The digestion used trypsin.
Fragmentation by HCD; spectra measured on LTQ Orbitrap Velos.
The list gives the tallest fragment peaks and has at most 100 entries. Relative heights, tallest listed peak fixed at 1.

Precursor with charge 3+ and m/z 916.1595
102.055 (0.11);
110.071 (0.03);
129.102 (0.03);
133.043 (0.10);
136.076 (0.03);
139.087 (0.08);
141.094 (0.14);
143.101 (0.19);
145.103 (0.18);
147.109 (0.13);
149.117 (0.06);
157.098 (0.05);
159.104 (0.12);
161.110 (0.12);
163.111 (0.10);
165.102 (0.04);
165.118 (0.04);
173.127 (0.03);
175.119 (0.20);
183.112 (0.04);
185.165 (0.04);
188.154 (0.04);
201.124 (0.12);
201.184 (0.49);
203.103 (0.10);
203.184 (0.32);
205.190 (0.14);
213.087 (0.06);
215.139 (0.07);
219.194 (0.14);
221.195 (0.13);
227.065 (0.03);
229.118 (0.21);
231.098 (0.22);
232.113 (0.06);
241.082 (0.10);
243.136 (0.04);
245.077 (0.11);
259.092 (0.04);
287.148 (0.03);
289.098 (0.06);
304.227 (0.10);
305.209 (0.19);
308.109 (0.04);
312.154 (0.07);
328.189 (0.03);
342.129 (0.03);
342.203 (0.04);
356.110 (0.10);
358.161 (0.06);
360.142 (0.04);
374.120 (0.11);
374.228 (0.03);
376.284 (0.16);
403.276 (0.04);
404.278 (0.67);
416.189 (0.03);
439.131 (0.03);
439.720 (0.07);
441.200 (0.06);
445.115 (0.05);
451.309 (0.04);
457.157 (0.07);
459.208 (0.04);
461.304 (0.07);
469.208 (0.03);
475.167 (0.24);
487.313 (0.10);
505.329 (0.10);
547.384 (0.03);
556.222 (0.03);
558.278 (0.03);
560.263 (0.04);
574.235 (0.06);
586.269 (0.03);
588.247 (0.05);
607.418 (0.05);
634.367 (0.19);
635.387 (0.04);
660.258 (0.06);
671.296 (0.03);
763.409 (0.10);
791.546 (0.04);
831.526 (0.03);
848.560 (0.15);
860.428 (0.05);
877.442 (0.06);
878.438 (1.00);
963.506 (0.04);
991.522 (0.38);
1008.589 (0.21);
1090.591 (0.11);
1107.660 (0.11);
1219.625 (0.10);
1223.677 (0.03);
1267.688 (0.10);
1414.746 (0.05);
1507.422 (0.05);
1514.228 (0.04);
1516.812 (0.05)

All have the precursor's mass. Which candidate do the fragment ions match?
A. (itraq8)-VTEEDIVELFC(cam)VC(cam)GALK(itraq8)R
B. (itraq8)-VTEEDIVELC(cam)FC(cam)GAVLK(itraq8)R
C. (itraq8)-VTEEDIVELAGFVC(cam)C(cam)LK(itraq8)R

A
Series b and y, matched ions: 16 for A, 12 for B and 11 for C.

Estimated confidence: 0.99
Peak assignments:
| m/z | ion |
|---|---|
| 175.119 | y1+ |
| 607.418 | y2+ |
| 791.546 | y4+ |
| 848.560 | y5+ |
| 1008.589 | y6+ |
| 1107.660 | y7+ |
| 1267.688 | y8+ |
| 1414.746 | y9+ |
| 404.278 | b1+ |
| 505.329 | b2+ |
| 634.367 | b3+ |
| 763.409 | b4+ |
| 878.438 | b5+ |
| 991.522 | b6+ |
| 1090.591 | b7+ |
| 1219.625 | b8+ |
| 831.526 | y5-NH3+ |
| 487.313 | b2-H2O+ |
| 860.428 | b5-H2O+ |
| 376.284 | a1+ |
| 289.098 | internal C(cam)GA |
| 328.189 | internal DIV |
| 342.129 | internal TEE-H2O |
| 342.203 | internal IVE |
| 356.110 | internal EED-H2O |
| 358.161 | internal EDI |
| 360.142 | internal TEE |
| 374.120 | internal EED |
| 475.167 | internal TEED |
| 102.055 | immonium E |
| 133.043 | immonium C(cam) |
| 305.209 | cleaved tag |